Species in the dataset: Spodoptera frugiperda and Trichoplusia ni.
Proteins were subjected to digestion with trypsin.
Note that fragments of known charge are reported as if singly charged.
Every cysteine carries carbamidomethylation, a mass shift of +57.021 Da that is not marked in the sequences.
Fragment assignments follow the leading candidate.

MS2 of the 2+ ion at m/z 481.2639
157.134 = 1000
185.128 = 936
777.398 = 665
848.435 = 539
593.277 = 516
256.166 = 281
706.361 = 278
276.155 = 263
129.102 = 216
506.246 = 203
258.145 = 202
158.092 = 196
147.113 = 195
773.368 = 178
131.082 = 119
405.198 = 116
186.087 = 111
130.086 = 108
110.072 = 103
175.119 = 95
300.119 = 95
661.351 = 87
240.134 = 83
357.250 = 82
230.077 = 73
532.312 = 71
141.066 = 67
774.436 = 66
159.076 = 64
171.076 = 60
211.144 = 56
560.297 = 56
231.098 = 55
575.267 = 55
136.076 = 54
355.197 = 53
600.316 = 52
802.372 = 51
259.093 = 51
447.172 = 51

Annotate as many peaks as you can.
147.113 → y(1)+
276.155 → y(2)+
405.198 → y(3)+
506.246 → y(4)+
593.277 → y(5)+
706.361 → y(6)+
777.398 → y(7)+
848.435 → y(8)+
185.128 → b(2)+
256.166 → b(3)+
129.102 → y(1)-H2O+
130.086 → y(1)-NH3+
258.145 → y(2)-H2O+
575.267 → y(5)-H2O+
157.134 → a(2)+
231.098 → internal TE
259.093 → internal EE
447.172 → internal STEE

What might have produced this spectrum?
IAALSTEEK
Estimated confidence: secure, 99%
Lower-ranked matches: none close